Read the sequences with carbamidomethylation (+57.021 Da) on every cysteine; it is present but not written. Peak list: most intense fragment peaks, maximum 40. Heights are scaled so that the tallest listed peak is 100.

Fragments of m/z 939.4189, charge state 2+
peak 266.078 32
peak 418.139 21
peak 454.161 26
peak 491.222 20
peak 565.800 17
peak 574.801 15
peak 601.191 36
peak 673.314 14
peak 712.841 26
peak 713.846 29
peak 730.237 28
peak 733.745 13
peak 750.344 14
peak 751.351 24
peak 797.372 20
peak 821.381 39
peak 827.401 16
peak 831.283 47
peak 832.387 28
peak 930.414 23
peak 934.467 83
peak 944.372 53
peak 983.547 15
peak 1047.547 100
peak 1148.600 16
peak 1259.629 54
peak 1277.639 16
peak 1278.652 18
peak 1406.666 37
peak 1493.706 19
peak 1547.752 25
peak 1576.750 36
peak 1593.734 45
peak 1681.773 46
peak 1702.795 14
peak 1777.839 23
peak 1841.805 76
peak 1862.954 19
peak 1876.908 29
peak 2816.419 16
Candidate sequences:
  FPGTSLM(ox)AILTEM(ox)STSC (prob. 0.98)
Mass error: -1.3 ppm | Explained intensity: 57% | Backbone bonds with an ion: 8 of 16 | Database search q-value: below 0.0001 | From protein: Liver-enriched gene 1, tandem duplicate 1 (leg1.1, A0A6P6M1F4) | Observed mass: 1876.823 Da | Residues the ladder does not order: F1-M7, S14-T15, S16-C17
Peak labels: 266.078 y2, 454.161 y4, 601.191 y5, 730.237 y6, 750.344 b7, 821.381 b8, 831.283 y7, 930.414 precursor-18(2+), 934.467 b9, 944.372 y8, 983.547 b10-64, 1047.547 b10, 1148.600 b11, 1259.629 b12-18, 1277.639 b12, 1278.652 b12 13C, 1406.666 b13-18, 1493.706 b14-18, 1681.773 b16-18

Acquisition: The protease used was trypsin. Note that the instrument was timsTOF Pro.